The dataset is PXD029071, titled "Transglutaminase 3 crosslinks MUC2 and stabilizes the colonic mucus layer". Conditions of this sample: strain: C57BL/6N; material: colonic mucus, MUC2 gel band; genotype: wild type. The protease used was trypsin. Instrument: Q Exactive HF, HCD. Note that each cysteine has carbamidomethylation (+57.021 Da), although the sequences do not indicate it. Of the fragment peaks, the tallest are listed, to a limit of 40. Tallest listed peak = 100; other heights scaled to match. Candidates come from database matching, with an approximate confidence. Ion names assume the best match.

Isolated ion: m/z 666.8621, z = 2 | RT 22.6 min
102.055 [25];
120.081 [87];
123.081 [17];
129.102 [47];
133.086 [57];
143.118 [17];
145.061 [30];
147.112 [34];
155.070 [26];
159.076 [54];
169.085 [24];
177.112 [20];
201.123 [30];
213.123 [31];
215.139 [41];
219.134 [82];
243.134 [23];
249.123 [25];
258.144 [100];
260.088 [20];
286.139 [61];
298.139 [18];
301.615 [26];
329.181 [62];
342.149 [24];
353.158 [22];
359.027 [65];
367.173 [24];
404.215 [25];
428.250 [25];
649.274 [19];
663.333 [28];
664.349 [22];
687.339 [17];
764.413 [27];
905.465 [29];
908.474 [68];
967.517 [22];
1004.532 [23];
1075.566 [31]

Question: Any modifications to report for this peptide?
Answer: No, nothing to report.

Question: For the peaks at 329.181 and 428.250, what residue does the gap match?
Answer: The peaks are 99.069 apart, matching valine (V) with residue mass 99.068.

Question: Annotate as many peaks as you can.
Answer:
y2 +TV	219.134
y6	663.333
y8 +NK	905.465
y9 +V	1004.532
y10 +A	1075.566
b2 +TG	159.076
b3 +V	258.144
b4 +A	329.181
b5 +V	428.250
b10	967.517
y2-H2O	201.123
int. FT	249.123
int. PAE	298.139
Imm-E	102.055
Imm-F	120.081

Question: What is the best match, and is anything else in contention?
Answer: TGVAVNKPAEFTV 0.99

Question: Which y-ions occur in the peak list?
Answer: y2, y6, y8, y9 and y10.